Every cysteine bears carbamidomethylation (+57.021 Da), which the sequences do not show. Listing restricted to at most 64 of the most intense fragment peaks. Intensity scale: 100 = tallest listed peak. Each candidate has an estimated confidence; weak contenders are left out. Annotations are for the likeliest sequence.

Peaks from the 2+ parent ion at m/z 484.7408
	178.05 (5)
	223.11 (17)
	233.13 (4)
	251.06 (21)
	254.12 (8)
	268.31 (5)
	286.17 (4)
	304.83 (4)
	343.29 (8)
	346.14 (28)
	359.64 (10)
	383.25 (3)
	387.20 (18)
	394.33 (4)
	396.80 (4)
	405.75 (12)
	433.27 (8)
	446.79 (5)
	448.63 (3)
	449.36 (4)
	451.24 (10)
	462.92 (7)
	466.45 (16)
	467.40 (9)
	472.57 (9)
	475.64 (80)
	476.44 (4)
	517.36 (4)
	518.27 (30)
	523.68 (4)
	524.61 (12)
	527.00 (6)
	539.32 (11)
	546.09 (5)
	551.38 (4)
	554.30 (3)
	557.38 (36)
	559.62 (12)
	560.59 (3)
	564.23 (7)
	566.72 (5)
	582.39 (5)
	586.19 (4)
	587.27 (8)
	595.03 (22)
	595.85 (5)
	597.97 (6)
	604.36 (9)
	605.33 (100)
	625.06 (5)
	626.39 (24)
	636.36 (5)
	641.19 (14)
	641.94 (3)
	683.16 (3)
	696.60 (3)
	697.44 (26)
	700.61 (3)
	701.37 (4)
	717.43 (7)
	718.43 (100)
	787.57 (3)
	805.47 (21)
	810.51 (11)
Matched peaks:
a2	223.11
b2-H2O	233.13
b2	251.06
y2	286.17
b3-H2O	346.14
y6(2+)	359.64
y3	387.20
b4-H2O	433.27
b4	451.24
prec-H2O(2+)	475.64
y4	518.27
a5	554.30
b5-H2O	564.23
b5	582.39
y5-H2O	587.27
y5	605.33
y6-NH3	701.37
y6	718.43
y7	805.47
Peptide call: YSISMTTR(+10)
ID confidence: almost certain
Mods: a heavy SILAC label on R8
Elemental formula: C34[13C]6H67N7[15N]4O14S
Precursor mass error: -0.2 ppm
Bonds covered: 6 of 7
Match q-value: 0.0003
Species: Staphylococcus aureus
Observed mass: 967.467 Da
Order not shown by the fragments: T7-R8

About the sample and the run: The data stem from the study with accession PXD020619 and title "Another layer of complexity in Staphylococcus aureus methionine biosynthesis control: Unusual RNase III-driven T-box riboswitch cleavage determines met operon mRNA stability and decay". The sample originates from Staphylococcus aureus subsp. aureus str. Newman. The digest was prepared with trypsin. Ion dissociation was performed by CID. Fragment masses are of low resolution, good to about 0.5 m/z.